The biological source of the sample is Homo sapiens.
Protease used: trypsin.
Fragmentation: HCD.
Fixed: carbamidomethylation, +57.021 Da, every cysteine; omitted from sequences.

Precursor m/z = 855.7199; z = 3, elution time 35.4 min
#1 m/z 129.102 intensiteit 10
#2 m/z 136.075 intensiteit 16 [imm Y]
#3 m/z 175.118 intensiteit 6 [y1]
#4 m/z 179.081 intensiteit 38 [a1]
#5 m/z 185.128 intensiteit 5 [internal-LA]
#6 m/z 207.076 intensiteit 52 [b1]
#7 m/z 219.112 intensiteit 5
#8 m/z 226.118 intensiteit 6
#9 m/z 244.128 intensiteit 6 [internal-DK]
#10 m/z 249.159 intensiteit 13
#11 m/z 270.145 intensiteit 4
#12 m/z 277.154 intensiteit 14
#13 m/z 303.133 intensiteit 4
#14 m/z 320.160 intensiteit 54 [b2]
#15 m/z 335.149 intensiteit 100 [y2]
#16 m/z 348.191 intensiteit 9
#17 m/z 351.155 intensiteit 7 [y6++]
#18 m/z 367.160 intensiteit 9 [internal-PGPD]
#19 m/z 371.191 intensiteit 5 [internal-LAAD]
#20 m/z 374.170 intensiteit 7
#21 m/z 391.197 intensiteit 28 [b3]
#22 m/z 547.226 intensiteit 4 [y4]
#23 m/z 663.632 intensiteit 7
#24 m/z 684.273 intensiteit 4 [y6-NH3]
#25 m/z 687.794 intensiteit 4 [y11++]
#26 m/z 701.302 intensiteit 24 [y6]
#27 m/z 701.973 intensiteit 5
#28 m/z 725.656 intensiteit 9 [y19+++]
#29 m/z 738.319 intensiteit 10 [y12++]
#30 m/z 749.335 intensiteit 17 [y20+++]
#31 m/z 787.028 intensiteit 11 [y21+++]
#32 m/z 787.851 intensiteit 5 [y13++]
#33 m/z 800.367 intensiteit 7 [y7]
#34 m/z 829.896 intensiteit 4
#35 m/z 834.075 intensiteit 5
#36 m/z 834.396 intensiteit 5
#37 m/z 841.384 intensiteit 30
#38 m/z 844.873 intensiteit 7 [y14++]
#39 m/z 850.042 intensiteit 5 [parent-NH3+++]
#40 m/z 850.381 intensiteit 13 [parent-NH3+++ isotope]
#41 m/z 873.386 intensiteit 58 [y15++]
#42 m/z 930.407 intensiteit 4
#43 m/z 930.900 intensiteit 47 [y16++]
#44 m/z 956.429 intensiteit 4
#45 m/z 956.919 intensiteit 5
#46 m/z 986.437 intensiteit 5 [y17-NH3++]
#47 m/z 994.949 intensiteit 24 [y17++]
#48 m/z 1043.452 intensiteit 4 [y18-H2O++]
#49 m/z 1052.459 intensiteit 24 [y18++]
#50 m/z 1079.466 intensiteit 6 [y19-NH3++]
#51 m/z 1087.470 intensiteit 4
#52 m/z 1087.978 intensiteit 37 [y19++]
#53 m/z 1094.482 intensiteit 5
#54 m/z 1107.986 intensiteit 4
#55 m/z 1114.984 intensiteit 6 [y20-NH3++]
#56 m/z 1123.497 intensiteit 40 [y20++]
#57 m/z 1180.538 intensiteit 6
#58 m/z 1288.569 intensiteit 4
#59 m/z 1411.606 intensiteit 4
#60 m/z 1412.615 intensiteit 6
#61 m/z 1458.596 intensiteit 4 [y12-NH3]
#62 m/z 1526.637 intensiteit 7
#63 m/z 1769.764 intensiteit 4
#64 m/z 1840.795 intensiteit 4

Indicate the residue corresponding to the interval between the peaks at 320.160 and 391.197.
That is a gap of 71.037, so it matches alanine (A) (residue mass 71.037).

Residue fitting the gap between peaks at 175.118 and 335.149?
The observed gap, 160.031, agrees with the residue mass of cysteine (C) with carbamidomethylation, 160.031.

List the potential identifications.
[Carbamyl]-YLAADKDGNVTCEREVPGPDCR (0.99)